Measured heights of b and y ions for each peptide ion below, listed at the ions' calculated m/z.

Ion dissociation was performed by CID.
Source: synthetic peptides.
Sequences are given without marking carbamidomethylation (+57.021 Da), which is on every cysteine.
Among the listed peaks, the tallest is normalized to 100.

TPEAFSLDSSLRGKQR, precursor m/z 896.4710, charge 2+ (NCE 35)
- 303.178,"2" [y2]
- 328.150,"1" [b3]
- 399.187,"5" [b4]
- 431.272,"2" [y3]
- 466.275,"20" [y8^2]
- 488.294,"16" [y4]
- 523.789,"3" [y9^2]
- 546.256,"6" [b5]
- 580.331,"3" [y10^2]
- 623.847,"3" [y11^2]
- 633.288,"3" [b6]
- 644.395,"1" [y5]
- 681.338,"1" [b13^2]
- 697.381,"3" [y12^2]
- 732.900,"54" [y13^2]
- 745.386,"3" [b14^2]
- 746.372,"4" [b7]
- 757.479,"5" [y6]
- 797.421,"32" [y14^2]
- 809.415,"3" [b15^2]
- 844.511,"11" [y7]
- 845.947,"9" [y15^2]
- 861.399,"45" [b8]
- 931.543,"100" [y8]
- 948.431,"1" [b9]
- 1035.463,"1" [b10]
- 1046.570,"4" [y9]
- 1148.547,"1" [b11]
- 1159.654,"1" [y10]
- 1246.686,"2" [y11]
- 1304.648,"8" [b12]
- 1361.670,"1" [b13]
- 1393.755,"1" [y12]
- 1464.792,"1" [y13]
- 1489.765,"3" [b14]
- 1593.834,"1" [y14]
- 1617.823,"10" [b15]

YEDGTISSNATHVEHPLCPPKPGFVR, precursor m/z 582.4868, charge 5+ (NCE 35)
- 175.119,"1" [y1]
- 211.132,"2" [y3^2]
- 235.147,"1" [y6^3]
- 267.497,"2" [y7^3]
- 274.187,"13" [y2]
- 288.169,"14" [y5^2]
- 293.113,"73" [b2]
- 352.216,"1" [y6^2]
- 353.192,"1" [y9^3]
- 390.887,"1" [y10^3]
- 408.140,"19" [b3]
- 421.256,"3" [y3]
- 423.238,"64" [y11^3]
- 449.269,"10" [y8^2]
- 465.162,"3" [b4]
- 468.924,"12" [y12^3]
- 478.277,"5" [y4]
- 529.284,"21" [y9^2]
- 544.961,"11" [y14^3]
- 547.909,"19" [b15^3]
- 566.209,"14" [b5]
- 575.330,"61" [y5]
- 585.826,"1" [y10^2]
- 590.647,"11" [y15^3]
- 617.955,"7" [b17^3]
- 638.776,"1" [b12^2]
- 671.299,"9" [b18^3]
- 679.293,"13" [b6]
- 702.882,"11" [y12^2]
- 703.425,"11" [y6]
- 715.034,"100" [y19^3]
- 752.831,"2" [b14^2]
- 766.325,"4" [b7]
- 767.403,"10" [y13^2]
- 800.478,"2" [y7]
- 811.050,"1" [b22^3]
- 815.422,"3" [y22^3]
- 821.361,"21" [b15^2]
- 830.057,"3" [b23^3]
- 834.429,"5" [y23^3]
- 853.357,"1" [b8]
- 869.887,"1" [b16^2]
- 872.771,"1" [y24^3]
- 879.080,"1" [b24^3]
- 885.467,"4" [y15^2]
- 897.531,"3" [y8]
- 935.991,"3" [y16^2]
- 967.400,"2" [b9]
- 971.509,"1" [y17^2]
- 1006.444,"2" [b18^2]
- 1028.531,"1" [y18^2]
- 1038.438,"1" [b10]
- 1057.561,"2" [y9]
- 1072.047,"1" [y19^2]
- 1103.497,"1" [b20^2]
- 1115.563,"1" [y20^2]
- 1139.485,"1" [b11]
- 1170.645,"1" [y10]
- 1244.582,"1" [b23^2]
- 1375.612,"1" [b13]
- 1504.655,"1" [b14]

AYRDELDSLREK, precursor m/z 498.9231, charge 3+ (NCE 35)
- 147.113,"2" [y1]
- 196.108,"1" [b3^2]
- 216.632,"1" [y3^2]
- 235.108,"1" [b2]
- 253.622,"1" [b4^2]
- 273.174,"3" [y4^2]
- 276.155,"2" [y2]
- 316.690,"100" [y5^2]
- 318.143,"3" [b5^2]
- 374.203,"21" [y6^2]
- 374.685,"21" [b6^2]
- 391.209,"5" [b3]
- 430.745,"35" [y7^2]
- 432.198,"28" [b7^2]
- 432.257,"28" [y3]
- 475.714,"5" [b8^2]
- 506.236,"18" [b4]
- 532.256,"1" [b9^2]
- 545.341,"16" [y4]
- 552.780,"4" [y9^2]
- 610.307,"13" [b10^2]
- 630.831,"8" [y10^2]
- 632.373,"39" [y5]
- 635.278,"53" [b5]
- 674.828,"36" [b11^2]
- 712.362,"8" [y11^2]
- 747.400,"37" [y6]
- 748.362,"27" [b6]
- 860.484,"2" [y7]
- 863.389,"48" [b7]
- 950.421,"4" [b8]
- 989.526,"1" [y8]
- 1063.505,"1" [b9]
- 1104.553,"1" [y9]

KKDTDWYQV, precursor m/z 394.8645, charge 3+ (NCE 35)
- 118.086,"5" [y1]
- 129.102,"5" [b2^2]
- 237.140,"1" [b4^2]
- 246.145,"2" [y2]
- 257.197,"1" [b2]
- 294.653,"1" [b5^2]
- 387.693,"2" [b6^2]
- 409.208,"1" [y3]
- 469.224,"20" [b7^2]
- 533.254,"100" [b8^2]
- 588.299,"1" [b5]
- 595.287,"1" [y4]
- 710.314,"1" [y5]
- 774.378,"1" [b6]
- 811.362,"1" [y6]
- 937.441,"1" [b7]

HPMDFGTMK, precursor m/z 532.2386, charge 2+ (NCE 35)
- 218.615,"1" [y4^2]
- 235.119,"31" [b2]
- 241.097,"1" [b4^2]
- 278.153,"3" [y2]
- 292.149,"1" [y5^2]
- 343.142,"1" [b6^2]
- 366.159,"1" [b3]
- 379.201,"1" [y3]
- 393.666,"1" [b7^2]
- 415.183,"1" [y7^2]
- 436.222,"2" [y4]
- 459.186,"1" [b8^2]
- 463.709,"100" [y8^2]
- 481.186,"17" [b4]
- 583.291,"36" [y5]
- 628.255,"1" [b5]
- 685.276,"1" [b6]
- 698.318,"14" [y6]
- 786.324,"5" [b7]
- 829.358,"43" [y7]
- 917.364,"9" [b8]
- 926.411,"59" [y8]

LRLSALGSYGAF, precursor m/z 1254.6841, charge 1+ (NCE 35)
- 383.277,"4" [b3]
- 457.208,"4" [y4]
- 470.309,"6" [b4]
- 541.346,"11" [b5]
- 544.240,"4" [y5]
- 601.262,"4" [y6]
- 654.430,"14" [b6]
- 711.451,"14" [b7]
- 714.346,"8" [y7]
- 785.383,"4" [y8]
- 798.483,"14" [b8]
- 872.415,"2" [y9]
- 961.547,"19" [b9]
- 985.499,"5" [y10]
- 1018.568,"33" [b10]
- 1089.605,"100" [b11]
- 1141.600,"14" [y11]

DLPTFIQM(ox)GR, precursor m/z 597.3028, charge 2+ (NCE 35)
- 175.119,"1" [y1]
- 229.118,"1" [b2]
- 232.140,"1" [y2]
- 326.171,"1" [b3]
- 379.176,"2" [y3]
- 384.197,"1" [y6^2]
- 427.219,"1" [b4]
- 483.247,"100" [y8^2]
- 507.234,"6" [y4]
- 539.789,"1" [y9^2]
- 574.287,"2" [b5]
- 620.318,"7" [y5]
- 687.371,"4" [b6]
- 767.387,"3" [y6]
- 815.430,"1" [b7]
- 868.435,"2" [y7]
- 962.465,"1" [b8]
- 965.487,"5" [y8]
- 1019.487,"1" [b9]

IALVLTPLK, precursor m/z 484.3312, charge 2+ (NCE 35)
- 147.113,"1" [y1]
- 185.128,"32" [b2]
- 260.197,"1" [y2]
- 298.213,"23" [b3]
- 335.729,"1" [y6^2]
- 357.250,"13" [y3]
- 392.271,"27" [y7^2]
- 397.281,"44" [b4]
- 427.789,"1" [y8^2]
- 458.297,"54" [y4]
- 510.365,"32" [b5]
- 571.381,"78" [y5]
- 611.413,"6" [b6]
- 670.450,"49" [y6]
- 708.465,"1" [b7]
- 783.534,"100" [y7]
- 821.549,"4" [b8]
- 854.571,"9" [y8]

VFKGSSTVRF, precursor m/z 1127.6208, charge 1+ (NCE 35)
- 421.256,"5" [y3]
- 432.261,"3" [b4]
- 519.293,"3" [b5]
- 522.303,"3" [y4]
- 606.325,"6" [b6]
- 609.336,"3" [y5]
- 696.367,"3" [y6]
- 707.372,"8" [b7]
- 753.389,"8" [y7]
- 806.441,"19" [b8]
- 881.484,"5" [y8]
- 962.542,"100" [b9]
- 1028.552,"2" [y9]